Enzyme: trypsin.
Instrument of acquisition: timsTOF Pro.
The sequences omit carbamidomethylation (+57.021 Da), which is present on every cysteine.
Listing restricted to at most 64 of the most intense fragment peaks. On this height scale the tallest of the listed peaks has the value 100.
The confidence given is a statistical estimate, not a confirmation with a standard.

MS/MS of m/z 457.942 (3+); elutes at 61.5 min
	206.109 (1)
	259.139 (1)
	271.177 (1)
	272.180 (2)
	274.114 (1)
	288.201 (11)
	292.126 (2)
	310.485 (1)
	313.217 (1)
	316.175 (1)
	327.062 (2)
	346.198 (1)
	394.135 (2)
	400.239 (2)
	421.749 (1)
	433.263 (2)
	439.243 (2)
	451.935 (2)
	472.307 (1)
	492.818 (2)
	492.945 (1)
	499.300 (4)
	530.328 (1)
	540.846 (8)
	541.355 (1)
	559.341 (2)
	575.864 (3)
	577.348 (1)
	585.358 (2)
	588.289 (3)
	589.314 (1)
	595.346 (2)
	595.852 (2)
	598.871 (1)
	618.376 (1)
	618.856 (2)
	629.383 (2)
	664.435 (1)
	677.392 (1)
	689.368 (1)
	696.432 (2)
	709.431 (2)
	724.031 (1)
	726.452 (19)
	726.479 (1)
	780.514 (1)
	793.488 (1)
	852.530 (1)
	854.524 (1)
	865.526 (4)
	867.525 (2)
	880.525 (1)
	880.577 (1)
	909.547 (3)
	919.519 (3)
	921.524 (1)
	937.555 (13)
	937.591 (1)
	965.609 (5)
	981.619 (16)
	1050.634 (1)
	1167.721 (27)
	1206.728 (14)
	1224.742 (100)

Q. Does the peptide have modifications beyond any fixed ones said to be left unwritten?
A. Negative.

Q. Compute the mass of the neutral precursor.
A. Result 1370.804 Da; calc: (m/z − 1.00728) × 3.

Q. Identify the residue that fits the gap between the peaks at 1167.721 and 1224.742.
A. Here the gap is 57.021, a match for glycine (G) with its residue mass of 57.021.

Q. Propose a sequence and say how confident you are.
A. FGSVVRPVLELR
Estimated confidence: almost certain, 99%
Also possible: nothing close

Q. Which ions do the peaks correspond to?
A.
271.18 → y2-NH3
274.11 → b3-H2O
288.20 → y2
292.13 → b3
421.75 → b8(2+)
433.26 → y7-NH3(2+)
451.94 → precursor-H2O(3+)
530.33 → y4
540.85 → y9(2+)
709.43 → y6-NH3
726.45 → y6
865.53 → y7-NH3
937.56 → b9-H2O
981.62 → y8
1167.72 → y10
1206.73 → y11-H2O
1224.74 → y11

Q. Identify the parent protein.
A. Periplasmic beta-glucosidase (SAMN05444388_101366, A0A1M5GDM2), residues 670 to 681.

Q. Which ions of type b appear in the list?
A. b3 and b8.

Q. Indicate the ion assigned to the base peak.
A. m/z 1224.742 corresponds to y11, i.e. the last 11 residues (GSVVRPVLELR), charge 1+.

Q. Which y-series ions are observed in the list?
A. y2, y4, y6, y8, y9, y10 and y11.